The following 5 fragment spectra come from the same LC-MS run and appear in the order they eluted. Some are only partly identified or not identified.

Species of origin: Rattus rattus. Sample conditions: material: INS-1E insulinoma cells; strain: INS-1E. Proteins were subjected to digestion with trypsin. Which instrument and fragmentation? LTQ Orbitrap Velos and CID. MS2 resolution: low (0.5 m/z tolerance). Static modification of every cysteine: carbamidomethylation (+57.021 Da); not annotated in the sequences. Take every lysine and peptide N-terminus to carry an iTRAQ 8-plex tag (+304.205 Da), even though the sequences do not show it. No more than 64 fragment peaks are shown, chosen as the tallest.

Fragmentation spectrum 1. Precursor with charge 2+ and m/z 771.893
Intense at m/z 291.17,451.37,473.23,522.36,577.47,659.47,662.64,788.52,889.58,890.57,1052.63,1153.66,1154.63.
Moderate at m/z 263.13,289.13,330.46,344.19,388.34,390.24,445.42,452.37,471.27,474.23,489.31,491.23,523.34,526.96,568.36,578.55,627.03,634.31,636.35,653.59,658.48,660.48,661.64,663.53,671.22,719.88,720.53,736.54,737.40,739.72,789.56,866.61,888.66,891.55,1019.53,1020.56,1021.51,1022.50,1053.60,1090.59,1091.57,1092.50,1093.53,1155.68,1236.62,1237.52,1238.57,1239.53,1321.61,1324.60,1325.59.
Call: unidentified

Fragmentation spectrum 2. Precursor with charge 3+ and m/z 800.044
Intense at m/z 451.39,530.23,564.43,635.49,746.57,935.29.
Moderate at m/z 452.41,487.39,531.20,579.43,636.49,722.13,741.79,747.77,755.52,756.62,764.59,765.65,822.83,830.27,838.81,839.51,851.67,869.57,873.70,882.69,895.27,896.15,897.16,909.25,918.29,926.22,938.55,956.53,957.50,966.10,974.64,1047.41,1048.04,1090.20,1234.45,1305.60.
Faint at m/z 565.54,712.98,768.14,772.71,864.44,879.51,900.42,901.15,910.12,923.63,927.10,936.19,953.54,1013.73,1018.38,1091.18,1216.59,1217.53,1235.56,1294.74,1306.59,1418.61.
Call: none found

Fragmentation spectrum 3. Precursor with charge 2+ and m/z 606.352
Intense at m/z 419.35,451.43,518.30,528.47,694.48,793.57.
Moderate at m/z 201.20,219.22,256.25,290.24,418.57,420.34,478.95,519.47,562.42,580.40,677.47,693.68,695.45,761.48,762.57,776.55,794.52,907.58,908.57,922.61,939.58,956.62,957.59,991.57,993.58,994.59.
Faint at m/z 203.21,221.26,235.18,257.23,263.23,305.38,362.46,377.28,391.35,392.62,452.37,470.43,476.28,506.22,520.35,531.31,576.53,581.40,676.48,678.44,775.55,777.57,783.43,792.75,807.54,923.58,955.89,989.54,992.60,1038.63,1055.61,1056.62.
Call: not identified

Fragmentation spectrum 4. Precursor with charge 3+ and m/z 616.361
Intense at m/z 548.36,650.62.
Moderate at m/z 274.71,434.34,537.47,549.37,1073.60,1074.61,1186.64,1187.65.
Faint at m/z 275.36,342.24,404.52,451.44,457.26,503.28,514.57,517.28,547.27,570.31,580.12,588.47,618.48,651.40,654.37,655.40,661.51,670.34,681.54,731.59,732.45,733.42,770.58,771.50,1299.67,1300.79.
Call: VNVDPEDLIPK (highly likely)
Cleavages seen: 5 of 10
Explained peaks:
b9²⁺ 650.62
y2 548.36
y2 iso1 549.37
b7²⁺ 537.47
b7 1073.60
b8 1186.64
b7 iso1 1074.61
b8 iso1 1187.65
y2²⁺ 274.71
y1-NH3 434.34
y3 661.51
b9 1299.67
b9 iso1 1300.79
y1 451.44
b4 732.45

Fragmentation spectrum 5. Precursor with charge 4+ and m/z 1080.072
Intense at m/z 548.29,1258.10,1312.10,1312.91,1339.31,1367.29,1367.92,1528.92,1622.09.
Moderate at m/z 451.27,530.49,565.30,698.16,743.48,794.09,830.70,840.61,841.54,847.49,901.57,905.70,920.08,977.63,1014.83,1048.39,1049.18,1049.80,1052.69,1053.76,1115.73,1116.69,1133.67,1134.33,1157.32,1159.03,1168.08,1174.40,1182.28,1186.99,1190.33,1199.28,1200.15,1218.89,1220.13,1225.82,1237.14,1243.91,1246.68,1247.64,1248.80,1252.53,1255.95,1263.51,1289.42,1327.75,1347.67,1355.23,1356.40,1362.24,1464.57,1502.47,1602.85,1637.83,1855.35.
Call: not identified